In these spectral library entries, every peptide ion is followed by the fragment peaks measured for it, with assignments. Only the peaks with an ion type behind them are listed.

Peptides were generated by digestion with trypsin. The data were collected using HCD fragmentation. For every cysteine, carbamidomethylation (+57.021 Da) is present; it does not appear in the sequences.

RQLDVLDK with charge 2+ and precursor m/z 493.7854
129.102 44 y1-H2O+
130.086 38 y1-NH3+
147.113 68 y1+
244.129 11 y2-H2O+
245.113 8 y2-NH3+
262.139 61 y2+
375.223 17 y3+
474.292 22 y4+
485.272 12 precursor-NH3++
496.251 10 b4-NH3+
513.277 100 b4+
612.345 93 b5+
697.434 24 a6+
725.429 72 b6+
823.429 9 b7-NH3+
840.456 98 b7+
Reliability: firm

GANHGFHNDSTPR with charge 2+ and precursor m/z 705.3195
175.119 14 y1+
252.109 8 int. NH
255.145 18 y2-NH3+
272.171 16 y2+
352.172 33 a4+
362.157 6 b4-H2O+
380.167 22 b4+
437.189 35 b5+
460.250 65 y4+
510.207 7 b10-H2O++
567.232 8 b6-NH3+
575.278 13 y5+
632.776 16 y11-NH3++
641.289 20 y11++
668.294 6 y12-NH3++
689.320 30 y6+
696.312 25 precursor-H2O++
696.806 91 precursor-NH3++
721.316 15 b7+
826.378 63 y7+
933.367 8 b9-NH3+
950.383 27 b9+
973.445 51 y8+
1030.467 100 y9+
1138.458 8 b11+
Reliability: firm